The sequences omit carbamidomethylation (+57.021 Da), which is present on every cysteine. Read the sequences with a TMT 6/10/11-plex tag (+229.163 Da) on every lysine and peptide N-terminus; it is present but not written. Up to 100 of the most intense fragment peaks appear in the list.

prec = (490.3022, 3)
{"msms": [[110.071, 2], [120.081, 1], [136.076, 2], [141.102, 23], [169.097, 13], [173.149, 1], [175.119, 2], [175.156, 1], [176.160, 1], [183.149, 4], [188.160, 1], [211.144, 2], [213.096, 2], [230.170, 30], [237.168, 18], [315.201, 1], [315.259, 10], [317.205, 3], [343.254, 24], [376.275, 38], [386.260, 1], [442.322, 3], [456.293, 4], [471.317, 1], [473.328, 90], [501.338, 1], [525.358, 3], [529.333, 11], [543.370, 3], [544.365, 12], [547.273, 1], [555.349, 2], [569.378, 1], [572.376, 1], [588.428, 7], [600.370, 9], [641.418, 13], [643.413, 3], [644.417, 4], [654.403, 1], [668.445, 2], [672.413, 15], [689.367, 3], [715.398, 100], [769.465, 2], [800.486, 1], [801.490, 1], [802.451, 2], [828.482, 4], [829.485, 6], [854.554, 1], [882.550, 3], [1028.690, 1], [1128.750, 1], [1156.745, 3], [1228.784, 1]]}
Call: IWADIPAPK, probability 0.99
PTMs: only the fixed ones; Bonds covered: 8 of 8; Protein match: Alpha-aminoadipic semialdehyde dehydrogenase (ALDH7A1, P49419); Organism: Homo sapiens; Stretches of unproven order: none
Matched peaks:
* 376.275 = y1
* 473.328 = y2
* 237.168 = y2++
* 544.365 = y3
* 641.418 = y4
* 343.254 = b1
* 529.333 = b2
* 600.370 = b3
* 715.398 = b4
* 828.482 = b5
* 315.259 = a1
* 501.338 = a2
* 572.376 = a3
* 800.486 = a5
* 141.102 = PA-CO internal
* 169.097 = PA internal
* 183.149 = IP-CO internal
* 211.144 = IP internal
* 230.170 = tag ion

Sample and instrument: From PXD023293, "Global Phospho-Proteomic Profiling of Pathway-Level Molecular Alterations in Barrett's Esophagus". Sample from Homo sapiens. Digestion: trypsin. Instrument used: Q Exactive HF-X. Processing: isotope clusters collapsed and converted to charge 1; other peaks left as measured.